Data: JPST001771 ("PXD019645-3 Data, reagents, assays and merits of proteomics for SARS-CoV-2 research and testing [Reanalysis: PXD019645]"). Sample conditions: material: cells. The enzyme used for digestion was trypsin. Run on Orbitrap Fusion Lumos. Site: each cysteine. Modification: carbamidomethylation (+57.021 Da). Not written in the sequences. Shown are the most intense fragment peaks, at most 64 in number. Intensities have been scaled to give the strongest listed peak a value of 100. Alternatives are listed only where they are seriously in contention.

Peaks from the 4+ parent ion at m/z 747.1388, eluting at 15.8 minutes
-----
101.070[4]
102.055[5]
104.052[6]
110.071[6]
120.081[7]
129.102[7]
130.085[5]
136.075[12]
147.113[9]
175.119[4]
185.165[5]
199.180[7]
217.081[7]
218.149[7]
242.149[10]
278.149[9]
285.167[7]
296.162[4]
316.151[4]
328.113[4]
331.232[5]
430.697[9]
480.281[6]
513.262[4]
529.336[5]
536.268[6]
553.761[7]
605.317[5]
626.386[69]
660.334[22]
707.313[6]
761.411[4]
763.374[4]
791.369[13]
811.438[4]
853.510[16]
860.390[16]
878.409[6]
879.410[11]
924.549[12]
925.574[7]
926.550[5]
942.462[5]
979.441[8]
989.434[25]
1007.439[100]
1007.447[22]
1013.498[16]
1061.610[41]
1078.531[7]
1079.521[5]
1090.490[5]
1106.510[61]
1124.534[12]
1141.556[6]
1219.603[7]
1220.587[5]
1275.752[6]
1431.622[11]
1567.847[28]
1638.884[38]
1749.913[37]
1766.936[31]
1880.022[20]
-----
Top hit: QRPMFMSEVIQAYETLHANLPPTLAK (0.98)
Formula: C134H213N35O38S2
Precursor mass error: +0.3 ppm
Explained intensity: 72%
Observed mass: 2984.526 Da
Order not fixed by the main ion series: Q1-R2, P3-M4, Y13-E14, T15-L16, N19-L20, P22-T23
Ions assigned: 147.11 [y1] | 218.15 [y2] | 331.23 [y3] | 529.34 [y5] | 626.39 [y6] | 853.51 [y8] | 924.55 [y9] | 1061.61 [y10] | 1275.75 [y12] | 1567.85 [y14] | 1638.88 [y15] | 1766.94 [y16] | 1880.02 [y17] | 285.17 [b2] | 513.26 [b4] | 660.33 [b5] | 791.37 [b6] | 878.41 [b7] | 1007.45 [b8] | 1106.51 [b9] | 553.76 [b9++] | 1219.60 [b10] | 129.10 [y1-H2O] | 130.09 [y1-NH3] | 811.44 [y15-NH3++] | 1749.91 [y16-NH3] | 860.39 [b7-H2O] | 430.70 [b7-H2O++] | 989.43 [b8-H2O] | 1220.59 [b21-NH3++] | 101.07 [a1] | 763.37 [a6] | 217.08 [internal SE] | 242.15 [internal IQ] | 278.15 [internal PPT-H2O] | 296.16 [internal PPT] | 316.15 [internal SEV] | 480.28 [internal PPTLA] | 102.06 [imm. E] | 104.05 [imm. M] | 110.07 [imm. H] | 120.08 [imm. F] | 136.08 [imm. Y]